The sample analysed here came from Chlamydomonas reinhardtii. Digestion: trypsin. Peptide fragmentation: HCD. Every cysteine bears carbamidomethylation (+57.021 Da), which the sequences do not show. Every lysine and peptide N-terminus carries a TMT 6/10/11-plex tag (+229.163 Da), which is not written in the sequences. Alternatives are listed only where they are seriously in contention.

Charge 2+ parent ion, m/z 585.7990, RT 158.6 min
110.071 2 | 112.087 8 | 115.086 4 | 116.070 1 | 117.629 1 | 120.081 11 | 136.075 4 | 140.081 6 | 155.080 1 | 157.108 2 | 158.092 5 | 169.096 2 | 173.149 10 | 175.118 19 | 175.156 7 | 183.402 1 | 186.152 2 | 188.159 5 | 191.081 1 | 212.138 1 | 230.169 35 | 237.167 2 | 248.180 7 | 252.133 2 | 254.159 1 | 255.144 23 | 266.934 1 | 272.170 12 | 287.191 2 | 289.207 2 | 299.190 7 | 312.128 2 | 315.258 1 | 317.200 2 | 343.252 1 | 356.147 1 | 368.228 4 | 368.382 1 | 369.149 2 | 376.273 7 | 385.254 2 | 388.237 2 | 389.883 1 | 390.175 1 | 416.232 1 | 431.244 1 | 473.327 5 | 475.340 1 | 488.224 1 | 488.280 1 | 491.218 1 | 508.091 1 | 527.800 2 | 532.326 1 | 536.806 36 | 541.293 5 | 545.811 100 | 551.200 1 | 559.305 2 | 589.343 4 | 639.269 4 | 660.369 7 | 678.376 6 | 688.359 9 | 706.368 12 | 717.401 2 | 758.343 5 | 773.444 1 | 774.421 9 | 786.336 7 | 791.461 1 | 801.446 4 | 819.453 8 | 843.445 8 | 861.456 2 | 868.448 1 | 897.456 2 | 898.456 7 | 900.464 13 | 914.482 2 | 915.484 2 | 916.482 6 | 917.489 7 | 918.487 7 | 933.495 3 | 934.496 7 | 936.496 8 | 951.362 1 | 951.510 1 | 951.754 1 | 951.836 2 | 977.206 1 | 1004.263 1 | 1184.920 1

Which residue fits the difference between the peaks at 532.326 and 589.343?
The difference is 57.017, which corresponds to glycine (G), residue mass 57.021.

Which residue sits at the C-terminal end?
R = arginine.

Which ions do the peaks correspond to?
175.118 y1 +R, 272.170 y2 +P, 385.254 y3 +L, 532.326 y4 +F, 589.343 y5 +G, 717.401 y7 +GA, 774.421 y8 +G, 639.269 b5, 786.336 b6 +F, 157.108 y1-H2O, 158.092 y1-NH3, 254.159 y2-H2O, 255.144 y2-NH3, 368.228 y3-NH3, 541.293 b5-H3PO4, 688.359 b6-H3PO4, 801.446 b7-H3PO4, 758.343 a6, 536.806 precursor-H3PO4²⁺, 112.087 immonium R-NH3, 120.081 immonium F, 230.169 intact tag

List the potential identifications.
S(ph)GGAGFLPR
Certainty: near certain, 99%

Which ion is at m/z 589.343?
It is y5 at m/z 589.343: the last 5 residues (GFLPR), charge 1+.